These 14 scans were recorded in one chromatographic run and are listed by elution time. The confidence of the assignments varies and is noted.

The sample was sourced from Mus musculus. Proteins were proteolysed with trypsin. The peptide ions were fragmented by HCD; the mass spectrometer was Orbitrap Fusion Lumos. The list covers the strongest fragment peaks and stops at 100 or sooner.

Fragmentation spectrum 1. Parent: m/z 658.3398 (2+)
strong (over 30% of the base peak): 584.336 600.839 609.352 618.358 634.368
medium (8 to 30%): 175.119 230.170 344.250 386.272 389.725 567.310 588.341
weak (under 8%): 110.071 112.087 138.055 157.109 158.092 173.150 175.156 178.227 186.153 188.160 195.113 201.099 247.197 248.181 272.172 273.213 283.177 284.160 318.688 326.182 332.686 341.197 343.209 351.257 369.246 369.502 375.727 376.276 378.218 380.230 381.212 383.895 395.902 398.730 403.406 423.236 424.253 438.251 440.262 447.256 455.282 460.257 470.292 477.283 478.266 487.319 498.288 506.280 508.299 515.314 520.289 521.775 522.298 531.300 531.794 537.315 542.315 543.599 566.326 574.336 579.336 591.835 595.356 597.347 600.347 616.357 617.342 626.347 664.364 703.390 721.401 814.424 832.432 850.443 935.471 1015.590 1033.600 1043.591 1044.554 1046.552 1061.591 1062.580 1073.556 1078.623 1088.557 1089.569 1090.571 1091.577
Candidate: [TMT6plex]-RES[Phospho]PPPPAR (very high, 99%)
Modifications: a TMT 6/10/11-plex tag on the N-terminus and phosphorylation on S3 | Backbone bonds with an ion: 7 of 8 | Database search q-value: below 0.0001 | Protein match: Serine/threonine-protein kinase PAK 4 (Pak4, Q8BTW9)
Marked peaks:
112.087,imm R-NH3
157.109,y1-H2O
158.092,y1-NH3
175.119,y1
195.113,internal-PP
230.170,cleaved tag
326.182,y3-NH3
341.197,b4-H3PO4^2+
343.209,y3
386.272,b1
389.725,b5-H3PO4^2+
423.236,y4-NH3
438.251,b6-H3PO4^2+
440.262,y4
460.257,internal-PPPPA
487.319,a2
498.288,b2-NH3
515.314,b2
520.289,y5-NH3
522.298,b8-H3PO4^2+
537.315,y5
584.336,b3-H3PO4
609.352,prec-H3PO4^2+
617.342,y6-NH3
634.368,y6
703.390,y7-H3PO4
832.432,y8-H3PO4
1043.591,b8-H3PO4

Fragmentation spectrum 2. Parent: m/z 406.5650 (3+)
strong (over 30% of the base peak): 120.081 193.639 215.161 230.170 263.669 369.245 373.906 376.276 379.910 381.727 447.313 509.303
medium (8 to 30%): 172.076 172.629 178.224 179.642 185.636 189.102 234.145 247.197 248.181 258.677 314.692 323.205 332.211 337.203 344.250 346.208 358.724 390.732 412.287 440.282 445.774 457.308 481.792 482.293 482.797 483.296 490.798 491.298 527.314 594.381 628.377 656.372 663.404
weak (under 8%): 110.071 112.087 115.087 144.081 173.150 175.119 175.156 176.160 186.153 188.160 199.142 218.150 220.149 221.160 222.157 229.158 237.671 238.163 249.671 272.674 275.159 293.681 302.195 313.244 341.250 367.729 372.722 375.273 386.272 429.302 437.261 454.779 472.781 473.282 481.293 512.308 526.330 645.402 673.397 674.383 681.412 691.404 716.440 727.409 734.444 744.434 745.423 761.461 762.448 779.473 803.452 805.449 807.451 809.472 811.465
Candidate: [TMT6plex]-RASAGEIER (moderate, 75%)
Marked peaks:
112.087,imm R-NH3
175.119,y1
193.639,b1^2+
229.158,b2^2+
230.170,cleaved tag
263.669,b3-H2O^2+
272.674,b3^2+
386.272,b1
440.282,b2-NH3
457.308,b2
526.330,b3-H2O
527.314,b3-NH3

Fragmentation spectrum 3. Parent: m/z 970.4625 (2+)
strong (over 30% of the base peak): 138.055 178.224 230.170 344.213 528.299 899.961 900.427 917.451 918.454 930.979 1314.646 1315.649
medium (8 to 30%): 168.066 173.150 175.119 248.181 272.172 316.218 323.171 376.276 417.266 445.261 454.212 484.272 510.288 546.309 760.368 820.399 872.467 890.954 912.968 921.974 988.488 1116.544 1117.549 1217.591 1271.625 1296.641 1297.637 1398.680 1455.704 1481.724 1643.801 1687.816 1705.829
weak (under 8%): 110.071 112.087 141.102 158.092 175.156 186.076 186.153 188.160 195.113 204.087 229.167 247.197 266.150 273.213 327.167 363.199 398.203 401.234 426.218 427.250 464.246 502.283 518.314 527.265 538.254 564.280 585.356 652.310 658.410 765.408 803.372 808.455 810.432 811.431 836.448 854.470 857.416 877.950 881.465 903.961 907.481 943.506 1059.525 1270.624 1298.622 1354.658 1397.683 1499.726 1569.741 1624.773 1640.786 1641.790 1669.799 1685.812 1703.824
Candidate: [TMT6plex]-NTT[Phospho]PTGAAPPAGMTSTR (very high, 98%)
Modifications: a TMT 6/10/11-plex tag on the N-terminus and phosphorylation on T3 | Backbone bonds with an ion: 12 of 16 | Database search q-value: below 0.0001 | Protein match: Microtubule-associated protein 4 (Map4, P27546)
Marked peaks:
112.087,imm R-NH3
158.092,y1-NH3
175.119,y1
230.170,cleaved tag
266.150,internal-APP
316.218,a1
323.171,internal-PPAG
327.167,internal-PTGA
344.213,b1
363.199,y3
398.203,internal-PTGAA
417.266,a2
427.250,b2-H2O
445.261,b2
454.212,internal-PPAGM
464.246,y4
528.299,b3-H3PO4
652.310,y6
803.372,y8-NH3
820.399,y8
900.427,y9-NH3
917.451,y9
918.454,y9 iso1
988.488,y10
1059.525,y11
1116.544,y12
1296.641,y14-H2O
1314.646,y14
1397.683,y15-H3PO4

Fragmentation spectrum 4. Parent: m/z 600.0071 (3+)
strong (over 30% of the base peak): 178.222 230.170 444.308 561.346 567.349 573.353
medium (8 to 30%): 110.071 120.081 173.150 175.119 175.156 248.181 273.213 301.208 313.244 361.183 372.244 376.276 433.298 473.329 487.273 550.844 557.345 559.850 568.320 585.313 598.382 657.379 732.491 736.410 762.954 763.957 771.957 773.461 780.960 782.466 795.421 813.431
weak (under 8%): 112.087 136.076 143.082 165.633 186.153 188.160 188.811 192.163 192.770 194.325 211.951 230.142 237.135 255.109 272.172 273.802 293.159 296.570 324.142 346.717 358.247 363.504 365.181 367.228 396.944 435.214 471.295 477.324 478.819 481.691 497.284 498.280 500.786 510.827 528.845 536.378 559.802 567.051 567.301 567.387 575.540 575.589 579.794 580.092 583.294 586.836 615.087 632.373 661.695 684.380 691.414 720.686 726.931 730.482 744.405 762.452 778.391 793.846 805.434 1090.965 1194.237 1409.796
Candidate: [TMT6plex]-AADLGSS[Phospho]PK[TMT6plex]GK[TMT6plex] (very high, 98%)
Modifications: a TMT 6/10/11-plex tag on the N-terminus, phosphorylation on S7, a TMT 6/10/11-plex tag on K9 and a TMT 6/10/11-plex tag on K11 | Backbone bonds with an ion: 8 of 10 | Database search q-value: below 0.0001 | Protein match: Microcephalin (Mcph1, Q7TT79)
Marked peaks:
230.170,cleaved tag
273.213,a1
301.208,b1
372.244,b2
376.276,y1
433.298,y2
444.308,y4^2+
478.819,y5-H3PO4^2+
487.273,b3
550.844,y7-H3PO4^2+
567.349,prec-H3PO4^3+
657.379,b5
744.405,b6
813.431,b7-H3PO4

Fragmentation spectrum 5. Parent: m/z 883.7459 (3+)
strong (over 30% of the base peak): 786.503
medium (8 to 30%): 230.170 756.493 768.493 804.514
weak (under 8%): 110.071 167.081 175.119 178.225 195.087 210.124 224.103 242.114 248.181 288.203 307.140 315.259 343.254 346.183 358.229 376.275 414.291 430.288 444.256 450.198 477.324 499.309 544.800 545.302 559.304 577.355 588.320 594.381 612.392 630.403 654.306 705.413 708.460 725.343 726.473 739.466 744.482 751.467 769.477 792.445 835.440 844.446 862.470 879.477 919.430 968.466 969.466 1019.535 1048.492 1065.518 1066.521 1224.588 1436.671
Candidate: [TMT6plex]-IAYQSSAS[Phospho]PPDSAPGSVANGHGGGR (moderate, 75%); or [TMT6plex]-IAYQSSASPPDS[Phospho]APGSVANGHGGGR (very low, 10%)
Too few site-determining ions to place the modification firmly.
Protein match: Ubiquitin-associated protein 2 (Ubap2, Q91VX2)
Marked peaks (top candidate):
110.071,imm H
175.119,y1
230.170,cleaved tag
315.259,a1
343.254,b1
346.183,y4
414.291,b2
577.355,b3
654.306,y7
705.413,b4
725.343,y8
792.445,b5
879.477,b6
968.466,y11
1019.535,b8-H3PO4
1048.492,y12-NH3
1065.518,y12
1066.521,y12 iso1

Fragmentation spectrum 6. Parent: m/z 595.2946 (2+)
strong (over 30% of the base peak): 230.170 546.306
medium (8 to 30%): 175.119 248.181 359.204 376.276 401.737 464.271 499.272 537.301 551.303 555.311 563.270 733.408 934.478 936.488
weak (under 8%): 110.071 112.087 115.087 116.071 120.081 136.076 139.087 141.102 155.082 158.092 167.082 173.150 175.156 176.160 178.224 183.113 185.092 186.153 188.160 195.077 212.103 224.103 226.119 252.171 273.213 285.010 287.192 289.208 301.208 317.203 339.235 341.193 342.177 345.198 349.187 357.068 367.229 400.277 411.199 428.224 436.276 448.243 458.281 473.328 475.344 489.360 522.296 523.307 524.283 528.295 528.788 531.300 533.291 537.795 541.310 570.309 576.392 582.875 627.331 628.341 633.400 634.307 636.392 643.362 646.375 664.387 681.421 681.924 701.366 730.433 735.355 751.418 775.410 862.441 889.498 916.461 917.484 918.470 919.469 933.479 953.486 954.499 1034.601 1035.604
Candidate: [TMT6plex]-SFSIS[Phospho]PSR (very high, 99%)
Modifications: a TMT 6/10/11-plex tag on the N-terminus and phosphorylation on S5 | Backbone bonds with an ion: 6 of 7 | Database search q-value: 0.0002 | Protein match: Protein SON (Son, Q9QX47)
Marked peaks:
112.087,imm R-NH3
120.081,imm F
158.092,y1-NH3
175.119,y1
230.170,cleaved tag
289.208,a1
317.203,b1
341.193,y3-H2O
342.177,y3-NH3
359.204,y3
428.224,y4-H3PO4
436.276,a2
464.271,b2
523.307,a3
533.291,b3-H2O
541.310,y5-H3PO4
546.306,prec-H3PO4^2+
551.303,b3
628.341,y6-H3PO4
636.392,a4
646.375,b4-H2O
664.387,b4
733.408,b5-H3PO4
775.410,y7-H3PO4

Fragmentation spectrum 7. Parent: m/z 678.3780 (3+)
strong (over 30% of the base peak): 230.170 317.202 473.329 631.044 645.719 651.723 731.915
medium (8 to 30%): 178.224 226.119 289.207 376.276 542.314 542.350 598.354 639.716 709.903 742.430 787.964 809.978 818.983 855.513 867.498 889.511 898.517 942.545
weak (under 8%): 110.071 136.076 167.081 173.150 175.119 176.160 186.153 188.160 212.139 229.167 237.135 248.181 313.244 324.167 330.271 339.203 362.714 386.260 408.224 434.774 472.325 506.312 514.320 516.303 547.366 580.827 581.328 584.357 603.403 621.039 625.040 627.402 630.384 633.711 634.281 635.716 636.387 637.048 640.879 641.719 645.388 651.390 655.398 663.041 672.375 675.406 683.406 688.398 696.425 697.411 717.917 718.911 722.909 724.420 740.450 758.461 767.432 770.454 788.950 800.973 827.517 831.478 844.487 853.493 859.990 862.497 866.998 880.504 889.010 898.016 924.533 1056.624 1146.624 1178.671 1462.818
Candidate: [TMT6plex]-SPQLSLSPRPTS[Phospho]PK[TMT6plex] (high, 95%)
Modifications: a TMT 6/10/11-plex tag on the N-terminus, phosphorylation on S12 and a TMT 6/10/11-plex tag on K14 | Backbone bonds with an ion: 10 of 13 | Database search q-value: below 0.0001 | Protein match: Protein Wiz (Wiz, O88286)
Marked peaks:
226.119,internal-PQ
230.170,cleaved tag
289.207,a1
317.202,b1
339.203,internal-PQL
376.276,y1
386.260,a2
473.329,y2
514.320,a3
542.314,b3
542.350,y3-H3PO4
598.354,b9^2+
627.402,a4
640.879,y10-H3PO4^2+
645.719,prec-H3PO4^3+
655.398,b4
672.375,prec-H2O^3+
688.398,b11-H2O^2+
697.411,b11^2+
724.420,b5-H2O
731.915,b12-H3PO4^2+
740.450,y5-H3PO4
742.430,b5
809.978,y13-H3PO4^2+
827.517,a6
855.513,b6
924.533,b7-H2O
942.545,b7
1178.671,b9-NH3
1462.818,b12-H3PO4

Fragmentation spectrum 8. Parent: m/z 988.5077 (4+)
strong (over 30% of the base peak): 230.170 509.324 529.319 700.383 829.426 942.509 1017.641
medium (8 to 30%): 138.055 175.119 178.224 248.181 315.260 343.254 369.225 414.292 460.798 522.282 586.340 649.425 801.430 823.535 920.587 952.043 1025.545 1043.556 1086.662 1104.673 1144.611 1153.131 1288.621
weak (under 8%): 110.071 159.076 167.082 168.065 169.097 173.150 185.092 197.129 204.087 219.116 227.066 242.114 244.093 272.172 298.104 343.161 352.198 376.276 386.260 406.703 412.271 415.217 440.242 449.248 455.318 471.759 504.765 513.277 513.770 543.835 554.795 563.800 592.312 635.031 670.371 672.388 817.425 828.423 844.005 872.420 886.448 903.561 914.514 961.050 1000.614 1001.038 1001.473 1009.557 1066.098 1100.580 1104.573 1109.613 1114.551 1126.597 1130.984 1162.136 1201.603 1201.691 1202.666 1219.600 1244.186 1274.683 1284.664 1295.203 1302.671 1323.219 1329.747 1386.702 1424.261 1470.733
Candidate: [TMT6plex]-IADGNEITTGTM[Oxidation]VSSIDSEK[TMT6plex]QDS[Phospho]PPPK[TMT6plex]PPR (very high, 99%)
Modifications: a TMT 6/10/11-plex tag on the N-terminus, oxidation on M12, a TMT 6/10/11-plex tag on K20, phosphorylation on S23 and a TMT 6/10/11-plex tag on K27 | Backbone bonds with an ion: 17 of 29 | Protein match: Tyrosine-protein phosphatase non-receptor type 12 (Ptpn12, P35831)
Marked peaks:
159.076,internal-TG
175.119,y1
230.170,cleaved tag
244.093,internal-NE
272.172,y2
315.260,a1
343.254,b1
352.198,y3-NH3
369.225,y3
412.271,y5^2+
414.292,b2
455.318,internal-PK[TMT6plex]
460.798,y6^2+
509.324,y7^2+
529.319,b3
543.835,y8-H3PO4^2+
586.340,b4
649.425,internal-PPPK[TMT6plex]
672.388,a5
700.383,b5
801.430,a6
823.535,y5
829.426,b6
844.005,y11-H3PO4^2+
903.561,y6-NH3
914.514,a7
920.587,y6
942.509,b7
952.043,y13-H3PO4^2+
1000.614,y7-NH3
1001.038,y13^2+
1009.557,y14-H3PO4^2+
1017.641,y7
1025.545,b8-H2O
1043.556,b8
1066.098,y15-H3PO4^2+
1086.662,y8-H3PO4
1109.613,y16-H3PO4^2+
1126.597,b9-H2O
1144.611,b9
1153.131,y17-H3PO4^2+
1201.691,y9-H3PO4
1202.666,y18-H3PO4^2+
1274.683,a11
1284.664,b11-H2O
1302.671,b11
1329.747,y10-H3PO4

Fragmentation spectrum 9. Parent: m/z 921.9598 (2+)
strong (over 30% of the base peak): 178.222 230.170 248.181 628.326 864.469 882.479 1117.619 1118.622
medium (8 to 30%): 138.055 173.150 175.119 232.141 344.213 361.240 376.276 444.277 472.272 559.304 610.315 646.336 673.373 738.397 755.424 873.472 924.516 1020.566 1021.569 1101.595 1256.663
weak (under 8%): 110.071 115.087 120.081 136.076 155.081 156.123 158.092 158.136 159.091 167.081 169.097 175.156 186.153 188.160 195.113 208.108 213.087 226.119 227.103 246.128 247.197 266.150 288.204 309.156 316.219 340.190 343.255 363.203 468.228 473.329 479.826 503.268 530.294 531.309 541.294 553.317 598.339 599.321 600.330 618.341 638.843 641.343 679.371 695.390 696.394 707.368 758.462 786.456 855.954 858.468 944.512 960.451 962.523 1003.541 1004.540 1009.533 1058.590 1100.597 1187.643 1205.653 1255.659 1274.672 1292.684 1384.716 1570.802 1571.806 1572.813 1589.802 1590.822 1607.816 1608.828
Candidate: [TMT6plex]-NQSS[Phospho]PPPAPPLC[Carbamidomethyl]LR (very high, 98%)
Modifications: a TMT 6/10/11-plex tag on the N-terminus, phosphorylation on S4 and carbamidomethylation on C12 | Backbone bonds with an ion: 8 of 13 | Protein match: WD repeat-containing protein 62 (Wdr62, Q3U3T8)
Marked peaks:
158.092,y1-NH3
175.119,y1
230.170,cleaved tag
266.150,internal-PPA
288.204,y2
316.219,a1
344.213,b1
363.203,internal-PPPA
444.277,a2
468.228,internal-PPLC[Carbamidomethyl]
472.272,b2
531.309,a3
541.294,b3-H2O
559.304,b3
628.326,b4-H3PO4
641.343,y5-NH3
738.397,y6-NH3
755.424,y6
1003.541,y9-NH3
1020.566,y9
1100.597,y10-NH3
1117.619,y10

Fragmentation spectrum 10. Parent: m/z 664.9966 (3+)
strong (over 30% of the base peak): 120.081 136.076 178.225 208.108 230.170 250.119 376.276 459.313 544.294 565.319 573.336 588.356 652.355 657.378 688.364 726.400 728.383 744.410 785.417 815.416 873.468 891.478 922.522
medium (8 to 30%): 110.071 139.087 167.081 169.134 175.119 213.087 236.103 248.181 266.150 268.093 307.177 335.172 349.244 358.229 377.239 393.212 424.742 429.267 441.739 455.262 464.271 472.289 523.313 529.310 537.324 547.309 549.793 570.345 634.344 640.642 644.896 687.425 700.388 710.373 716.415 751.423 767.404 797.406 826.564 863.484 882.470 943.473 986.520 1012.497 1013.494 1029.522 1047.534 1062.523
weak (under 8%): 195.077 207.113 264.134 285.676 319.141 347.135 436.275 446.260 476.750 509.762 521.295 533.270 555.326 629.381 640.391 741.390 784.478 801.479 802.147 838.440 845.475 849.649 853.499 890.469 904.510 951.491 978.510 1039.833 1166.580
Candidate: [TMT6plex]-QADLSFSS[Phospho]PVEM[Oxidation]K[TMT6plex] (high, 95%)
Modifications: a TMT 6/10/11-plex tag on the N-terminus, phosphorylation on S8, oxidation on M12 and a TMT 6/10/11-plex tag on K13 | Backbone bonds with an ion: 12 of 12 | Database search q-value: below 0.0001 | Protein match: Heterogeneous nuclear ribonucleoproteins C1/C2 (Hnrnpc, Q9Z204)
Marked peaks:
120.081,imm F
230.170,cleaved tag
358.229,b1
376.276,y1
424.742,y5^2+
429.267,b2
459.313,y2-CH4SO
523.313,y2
544.294,b3
588.356,y3-CH4SO
629.381,a4
634.344,y3-H2O
652.355,y3
657.378,b4
687.425,y4-CH4SO
716.415,a5
726.400,b5-H2O
744.410,b5
751.423,y4
784.478,y5-CH4SO
863.484,a6
873.468,b6-H2O
891.478,b6
978.510,b7
1047.534,b8-H3PO4

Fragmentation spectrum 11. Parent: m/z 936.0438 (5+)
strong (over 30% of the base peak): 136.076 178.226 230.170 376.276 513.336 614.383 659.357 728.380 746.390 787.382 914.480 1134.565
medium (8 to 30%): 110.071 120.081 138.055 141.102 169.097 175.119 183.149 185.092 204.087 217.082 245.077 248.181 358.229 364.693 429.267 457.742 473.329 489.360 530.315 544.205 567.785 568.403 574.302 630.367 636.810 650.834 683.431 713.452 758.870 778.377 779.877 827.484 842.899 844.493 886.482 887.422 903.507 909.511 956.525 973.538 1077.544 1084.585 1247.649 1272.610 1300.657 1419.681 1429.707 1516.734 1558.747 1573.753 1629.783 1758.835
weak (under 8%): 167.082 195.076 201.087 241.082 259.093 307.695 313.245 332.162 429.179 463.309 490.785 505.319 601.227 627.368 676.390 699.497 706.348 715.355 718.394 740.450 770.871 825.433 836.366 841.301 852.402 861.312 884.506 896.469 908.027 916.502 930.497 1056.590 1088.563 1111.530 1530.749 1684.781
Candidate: [TMT6plex]-QATESPAYGIPLK[TMT6plex]DGSEQTDEEAEGPFS[Phospho]DDEMVTHK[TMT6plex] (very high, 99%)
Modifications: a TMT 6/10/11-plex tag on the N-terminus, a TMT 6/10/11-plex tag on K13, phosphorylation on S28 and a TMT 6/10/11-plex tag on K36 | Backbone bonds with an ion: 18 of 35 | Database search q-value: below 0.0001 | Protein match: Receptor expression-enhancing protein 3 (Reep3, Q99KK1)
Marked peaks:
110.071,imm H
120.081,imm F
136.076,imm Y
141.102,internal-PA-CO
167.082,internal-SP-H2O
169.097,internal-PA
185.092,internal-SP
201.087,internal-EA
217.082,internal-ES
230.170,cleaved tag
241.082,internal-EE-H2O
245.077,internal-DE
259.093,internal-EE
307.695,y3^2+
332.162,internal-PAY
358.229,b1
376.276,y1
429.267,b2
513.336,y2
530.315,b3
568.403,internal-PLK[TMT6plex]
614.383,y3
636.810,y9-H3PO4^2+
659.357,b4
683.431,internal-PLK[TMT6plex]D
713.452,y4
718.394,a5
728.380,b5-H2O
740.450,internal-PLK[TMT6plex]DG
746.390,b5
758.870,y11-H3PO4^2+
787.382,y12-H3PO4^2+
825.433,b6-H2O
827.484,internal-PLK[TMT6plex]DGS
836.366,y12^2+
844.493,y5
886.482,a7
887.422,y14-H3PO4^2+
896.469,b7-H2O
908.027,b13^2+
914.480,b7
973.538,y6
1077.544,b8
1088.563,y7
1134.565,b9
1247.649,b10
1272.610,y9-H3PO4
1419.681,y10-H3PO4
1429.707,b23-H2O^2+
1516.734,y11-H3PO4
1573.753,y12-H3PO4

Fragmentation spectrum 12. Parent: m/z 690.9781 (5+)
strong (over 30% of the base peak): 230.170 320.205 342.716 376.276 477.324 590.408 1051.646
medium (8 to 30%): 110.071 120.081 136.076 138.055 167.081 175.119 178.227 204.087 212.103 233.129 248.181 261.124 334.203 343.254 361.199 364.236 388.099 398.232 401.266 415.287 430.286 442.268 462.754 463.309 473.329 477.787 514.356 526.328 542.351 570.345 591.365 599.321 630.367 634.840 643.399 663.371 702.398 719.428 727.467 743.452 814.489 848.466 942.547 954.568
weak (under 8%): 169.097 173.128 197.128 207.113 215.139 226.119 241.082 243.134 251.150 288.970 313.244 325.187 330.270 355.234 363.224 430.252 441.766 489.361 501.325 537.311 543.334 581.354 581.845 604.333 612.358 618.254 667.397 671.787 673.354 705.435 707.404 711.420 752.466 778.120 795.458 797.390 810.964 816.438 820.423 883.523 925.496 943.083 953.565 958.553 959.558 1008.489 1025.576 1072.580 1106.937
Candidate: [TMT6plex]-LSAS[Phospho]PQEVGK[TMT6plex]PYLESFQPNLHITK[TMT6plex] (very high, 99%)
Modifications: a TMT 6/10/11-plex tag on the N-terminus, phosphorylation on S4, a TMT 6/10/11-plex tag on K10 and a TMT 6/10/11-plex tag on K24 | Backbone bonds with an ion: 9 of 23 | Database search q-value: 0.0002 | Protein match: Reticulon-4 (Rtn4, Q99P72)
Marked peaks:
110.071,imm H
120.081,imm F
136.076,imm Y
230.170,cleaved tag
325.187,internal-PNL
343.254,b1
355.234,y4-H2O^2+
364.236,y4^2+
376.276,y1
430.286,b2
473.329,a3
477.324,y2
501.325,b3
514.356,internal-VGK[TMT6plex]
526.328,y7^2+
570.345,b4-H3PO4
581.354,y8-H2O^2+
581.845,y8-NH3^2+
590.408,y3
643.399,internal-EVGK[TMT6plex]
667.397,b5-H3PO4
707.404,y10^2+
719.428,b10-H3PO4^2+
727.467,y4
795.458,b6-H3PO4
1051.646,y7

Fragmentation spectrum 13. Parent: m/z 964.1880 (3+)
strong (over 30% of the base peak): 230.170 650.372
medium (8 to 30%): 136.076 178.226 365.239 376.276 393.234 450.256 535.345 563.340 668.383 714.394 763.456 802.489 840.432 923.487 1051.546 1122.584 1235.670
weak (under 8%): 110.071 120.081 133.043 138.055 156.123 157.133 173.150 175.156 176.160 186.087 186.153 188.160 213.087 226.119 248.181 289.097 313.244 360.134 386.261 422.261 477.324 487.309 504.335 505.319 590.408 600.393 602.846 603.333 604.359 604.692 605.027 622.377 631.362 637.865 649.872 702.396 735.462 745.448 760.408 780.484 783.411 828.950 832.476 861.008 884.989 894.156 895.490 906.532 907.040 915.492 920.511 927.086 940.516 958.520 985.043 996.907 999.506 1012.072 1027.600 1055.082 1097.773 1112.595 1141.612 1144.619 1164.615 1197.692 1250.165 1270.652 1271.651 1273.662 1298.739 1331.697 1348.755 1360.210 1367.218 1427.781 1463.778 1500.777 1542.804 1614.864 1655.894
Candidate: [TMT6plex]-YGISLC[Carbamidomethyl]QAILDETK[TMT6plex]GDYEK[TMT6plex] (very high, 99%)
Modifications: a TMT 6/10/11-plex tag on the N-terminus, carbamidomethylation on C6, a TMT 6/10/11-plex tag on K14 and a TMT 6/10/11-plex tag on K19 | Backbone bonds with an ion: 18 of 18 | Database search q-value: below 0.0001 | Protein match: Annexin A1 (Anxa1, P10107)
Marked peaks:
133.043,imm C(cam)
136.076,imm Y
230.170,cleaved tag
289.097,internal-C[Carbamidomethyl]Q
360.134,internal-C[Carbamidomethyl]QA
365.239,a1
376.276,y1
393.234,b1
422.261,a2
450.256,b2
487.309,y2-H2O
505.319,y2
535.345,a3
563.340,b3
622.377,a4
631.362,internal-TK[TMT6plex]GD
649.872,y7^2+
650.372,b4
668.383,y3
714.394,y8^2+
735.462,a5
745.448,b5-H2O
763.456,b5
783.411,y4
840.432,y5
884.989,y11^2+
895.490,a6
920.511,y12^2+
923.487,b6
958.520,prec-NH3^3+
1051.546,b7
1122.584,b8
1164.615,y16^2+
1197.692,y6
1235.670,b9
1298.739,y7
1348.755,b10
1427.781,y8
1463.778,b11
1542.804,y9
1655.894,y10

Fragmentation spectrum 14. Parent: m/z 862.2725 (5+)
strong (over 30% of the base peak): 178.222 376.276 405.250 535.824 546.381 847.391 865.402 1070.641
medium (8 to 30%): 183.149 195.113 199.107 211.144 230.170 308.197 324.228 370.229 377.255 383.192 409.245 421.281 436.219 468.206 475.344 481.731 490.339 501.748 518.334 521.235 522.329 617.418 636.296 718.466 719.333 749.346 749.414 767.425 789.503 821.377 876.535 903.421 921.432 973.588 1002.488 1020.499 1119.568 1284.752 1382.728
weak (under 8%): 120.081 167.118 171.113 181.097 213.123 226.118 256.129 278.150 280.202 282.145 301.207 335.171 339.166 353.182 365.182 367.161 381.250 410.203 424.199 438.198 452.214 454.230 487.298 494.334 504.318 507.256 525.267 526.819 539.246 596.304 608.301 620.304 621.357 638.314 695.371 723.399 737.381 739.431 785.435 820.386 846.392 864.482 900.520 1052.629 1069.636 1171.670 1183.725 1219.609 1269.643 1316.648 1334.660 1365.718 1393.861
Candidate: [TMT6plex]-AS[Phospho]PATQPPPLLPPSTPGPDATVVGSAPTPLLPPSATAAVK[TMT6plex] (high, 90%)
Modifications: a TMT 6/10/11-plex tag on the N-terminus, phosphorylation on S2 and a TMT 6/10/11-plex tag on K40 | Backbone bonds with an ion: 17 of 39 | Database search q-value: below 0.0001 | Protein match: KH domain-containing, RNA-binding, signal transduction-associated protein 1 (Khdrbs1, Q60749)
Marked peaks:
167.118,internal-PP-CO
171.113,internal-AV
181.097,internal-TP-H2O
183.149,internal-PL-CO
195.113,internal-PP
199.107,internal-TP
211.144,internal-PL
226.118,internal-QP
230.170,cleaved tag
256.129,internal-TPG
282.145,internal-PPS
301.207,b1
308.197,internal-PPL
324.228,internal-PLL
353.182,internal-TPGP
367.161,internal-PGPD
370.229,b2-H3PO4
376.276,y1
383.192,internal-PPST
405.250,internal-PPPL
409.245,internal-PTPL
421.281,internal-PPLL
438.198,internal-PGPDA
454.230,internal-PPSAT
468.206,b2
475.344,y2
487.298,y8^2+
518.334,internal-PPPLL
522.329,internal-PTPLL
525.267,internal-PPSATA
526.819,y9-H2O^2+
535.824,y9^2+
539.246,internal-PGPDAT
546.381,y3
608.301,a4
617.418,y4
636.296,b4
718.466,y5
719.333,b5-H2O
767.425,b6-H3PO4
789.503,y6
847.391,b6-H2O
864.482,b7-H3PO4
865.402,b6
876.535,y7
973.588,y8
1052.629,y9-H2O
1070.641,y9
1171.670,b10-H3PO4
1183.725,y10
1269.643,b10
1284.752,b11-H3PO4
1382.728,b11
1393.861,y12